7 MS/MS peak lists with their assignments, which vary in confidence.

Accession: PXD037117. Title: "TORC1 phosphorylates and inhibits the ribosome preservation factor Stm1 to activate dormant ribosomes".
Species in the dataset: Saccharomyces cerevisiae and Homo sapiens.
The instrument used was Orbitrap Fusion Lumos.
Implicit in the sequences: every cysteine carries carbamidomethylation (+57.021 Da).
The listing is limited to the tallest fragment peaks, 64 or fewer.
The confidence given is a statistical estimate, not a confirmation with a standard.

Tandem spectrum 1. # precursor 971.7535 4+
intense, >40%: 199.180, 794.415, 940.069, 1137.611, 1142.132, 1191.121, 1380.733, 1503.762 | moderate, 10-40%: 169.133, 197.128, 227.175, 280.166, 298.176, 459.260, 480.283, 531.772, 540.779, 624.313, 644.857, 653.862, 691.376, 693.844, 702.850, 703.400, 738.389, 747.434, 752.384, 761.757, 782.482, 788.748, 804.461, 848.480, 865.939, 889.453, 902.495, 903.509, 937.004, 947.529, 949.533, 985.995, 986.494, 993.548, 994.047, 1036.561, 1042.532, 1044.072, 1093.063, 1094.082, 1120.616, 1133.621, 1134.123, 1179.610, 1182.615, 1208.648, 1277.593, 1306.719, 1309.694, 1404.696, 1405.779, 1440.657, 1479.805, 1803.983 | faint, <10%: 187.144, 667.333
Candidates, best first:
* LLYS(ph)PLIHTQSAVPVTIS(ph)PNLVATATSTTSANKVTK, probable, 95%
Annotation:
y5(3+)	197.128
y7	747.434
y8	848.480
y9	949.533
y10	1036.561
y11	1137.611
y12	1208.648
y13	1309.694
y14	1380.733
y15	1479.805
y18	1803.983
y18(2+)	902.495
y19(2+)	985.995
y20(2+)	1042.532
y21(2+)	1093.063
y23(2+)	1191.121
y23(3+)	794.415
b2	227.175
b11(2+)	667.333
b12	1404.696
b12(2+)	702.850
b13	1503.762
b13(2+)	752.384
y19-H3PO4(2+)	937.004
y20-H3PO4(2+)	993.548
y21-H3PO4(2+)	1044.072
y23-H3PO4(2+)	1142.132
y23-NH3(2+)	1182.615
b4-H3PO4	459.260
b7-H3PO4	782.482
b12-H3PO4	1306.719
b12-H3PO4(2+)	653.862
b12-H2O(2+)	693.844
b13-H3PO4	1405.779
b13-H3PO4(2+)	703.400
a2	199.180
internal PVT-H2O	280.166
internal PVT	298.176
y19(2+) iso1	986.494
y20-H3PO4(2+) iso1	994.047

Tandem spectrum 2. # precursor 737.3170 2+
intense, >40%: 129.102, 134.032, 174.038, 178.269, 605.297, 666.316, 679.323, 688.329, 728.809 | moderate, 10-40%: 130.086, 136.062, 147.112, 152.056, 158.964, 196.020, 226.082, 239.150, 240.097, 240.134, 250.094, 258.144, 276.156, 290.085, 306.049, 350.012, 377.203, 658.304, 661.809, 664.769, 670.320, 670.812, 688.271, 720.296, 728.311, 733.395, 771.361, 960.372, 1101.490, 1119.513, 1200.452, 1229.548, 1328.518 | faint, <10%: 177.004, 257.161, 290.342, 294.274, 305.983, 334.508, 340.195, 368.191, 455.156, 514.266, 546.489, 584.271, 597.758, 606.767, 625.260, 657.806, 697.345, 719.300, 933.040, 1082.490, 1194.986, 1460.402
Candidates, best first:
* KQQESTS(ph)PMTEK, favoured, 75%
* KQQES(ph)TSPMTEK, outside chance, 15%
* KQQEST(ph)SPMTEK, outside chance, 5%
Positional isomers that this scan does not fully resolve.
Annotation, assuming the first:
y1	147.112
y2	276.156
y3	377.203
y5	605.297
y8	960.372
b2	257.161
b4	514.266
y1-H2O	129.102
y1-NH3	130.086
y2-H2O	258.144
y10-NH3	1200.452
y11-NH3	1328.518
b2-H2O	239.150
b2-NH3	240.134
b3-NH3	368.191
b5-NH3	584.271
b7-H3PO4	771.361
b11-H3PO4	1229.548
prec-H3PO4(2+)	688.329
prec-H2O(2+)	728.311
prec-NH3(2+)	728.809

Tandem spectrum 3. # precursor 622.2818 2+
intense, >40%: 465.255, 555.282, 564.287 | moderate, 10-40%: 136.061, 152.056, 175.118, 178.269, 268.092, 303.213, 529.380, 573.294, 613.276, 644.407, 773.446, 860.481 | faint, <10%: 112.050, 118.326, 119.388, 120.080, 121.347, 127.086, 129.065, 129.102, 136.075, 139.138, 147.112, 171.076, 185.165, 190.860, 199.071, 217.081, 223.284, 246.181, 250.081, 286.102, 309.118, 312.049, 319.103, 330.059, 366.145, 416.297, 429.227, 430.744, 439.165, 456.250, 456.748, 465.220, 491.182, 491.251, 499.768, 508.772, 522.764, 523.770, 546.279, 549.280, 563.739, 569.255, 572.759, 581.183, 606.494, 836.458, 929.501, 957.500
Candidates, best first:
* ESS(ph)SEDLLKR, secure, 98%
Annotation:
y1	175.118
y2	303.213
y3	416.297
y4	529.380
y5	644.407
y6	773.446
y7	860.481
y7(2+)	430.744
b2	217.081
y8-H3PO4	929.501
y8-H3PO4(2+)	465.255
y9-H3PO4(2+)	508.772
b2-H2O	199.071
b3-H3PO4	286.102
prec-H3PO4(2+)	573.294
prec-H2O(2+)	613.276

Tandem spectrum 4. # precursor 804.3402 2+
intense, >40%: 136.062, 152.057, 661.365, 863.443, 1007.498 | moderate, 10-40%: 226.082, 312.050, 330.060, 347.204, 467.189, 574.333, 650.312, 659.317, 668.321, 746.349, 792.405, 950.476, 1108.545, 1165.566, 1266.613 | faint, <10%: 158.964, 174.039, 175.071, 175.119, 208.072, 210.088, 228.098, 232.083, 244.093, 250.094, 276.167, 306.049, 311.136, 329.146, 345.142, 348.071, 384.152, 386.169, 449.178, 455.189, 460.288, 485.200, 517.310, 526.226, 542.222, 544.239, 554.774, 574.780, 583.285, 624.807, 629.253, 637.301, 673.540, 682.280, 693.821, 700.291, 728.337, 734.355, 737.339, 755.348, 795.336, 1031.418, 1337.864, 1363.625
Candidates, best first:
* SSS(ph)TGTGSAMSGGLATR, probable, 90%
Annotation:
y1	175.119
y2	276.167
y3	347.204
y4	460.288
y5	517.310
y6	574.333
y7	661.365
y8	792.405
y9	863.443
y10	950.476
y11	1007.498
y12	1108.545
y12(2+)	554.774
y13	1165.566
y13(2+)	583.285
y14	1266.613
b2	175.071
y14-H2O(2+)	624.807
y15-H3PO4(2+)	668.321
b3-H3PO4	244.093
b4-H3PO4	345.142
prec-H3PO4(2+)	755.348
prec-H2O(2+)	795.336

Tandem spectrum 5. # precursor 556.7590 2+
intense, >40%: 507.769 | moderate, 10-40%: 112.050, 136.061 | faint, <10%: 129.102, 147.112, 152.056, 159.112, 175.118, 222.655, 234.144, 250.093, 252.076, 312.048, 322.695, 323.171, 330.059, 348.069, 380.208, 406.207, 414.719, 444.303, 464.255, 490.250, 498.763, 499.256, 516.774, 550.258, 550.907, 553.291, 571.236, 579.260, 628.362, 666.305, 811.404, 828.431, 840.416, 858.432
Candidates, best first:
* SVS(ph)DAELRR, secure, 98%
Annotation:
y1	175.118
y3	444.303
y5(2+)	322.695
y6(2+)	380.208
y7-H3PO4	828.431
y7-H3PO4(2+)	414.719
y8-H3PO4(2+)	464.255
b6-H3PO4	571.236
b8-H3PO4	840.416
a2	159.112
prec-H3PO4(2+)	507.769

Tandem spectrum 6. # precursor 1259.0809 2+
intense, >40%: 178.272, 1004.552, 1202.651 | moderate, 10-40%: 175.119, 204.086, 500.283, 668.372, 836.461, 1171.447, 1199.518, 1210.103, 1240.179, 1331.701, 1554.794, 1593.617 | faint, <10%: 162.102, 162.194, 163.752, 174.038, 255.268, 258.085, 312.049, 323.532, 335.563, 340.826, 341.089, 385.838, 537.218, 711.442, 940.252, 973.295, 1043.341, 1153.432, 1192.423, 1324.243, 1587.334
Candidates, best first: none found

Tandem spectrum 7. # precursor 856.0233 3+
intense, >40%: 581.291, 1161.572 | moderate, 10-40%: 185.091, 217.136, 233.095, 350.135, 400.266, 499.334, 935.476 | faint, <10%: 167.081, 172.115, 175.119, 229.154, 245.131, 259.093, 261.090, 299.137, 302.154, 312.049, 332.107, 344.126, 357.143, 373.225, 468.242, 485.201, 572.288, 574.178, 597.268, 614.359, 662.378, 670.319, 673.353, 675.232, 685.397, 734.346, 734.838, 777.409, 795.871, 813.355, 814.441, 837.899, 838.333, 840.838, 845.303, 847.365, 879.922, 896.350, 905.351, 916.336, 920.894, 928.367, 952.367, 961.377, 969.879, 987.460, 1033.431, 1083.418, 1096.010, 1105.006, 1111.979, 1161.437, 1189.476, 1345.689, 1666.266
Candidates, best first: none found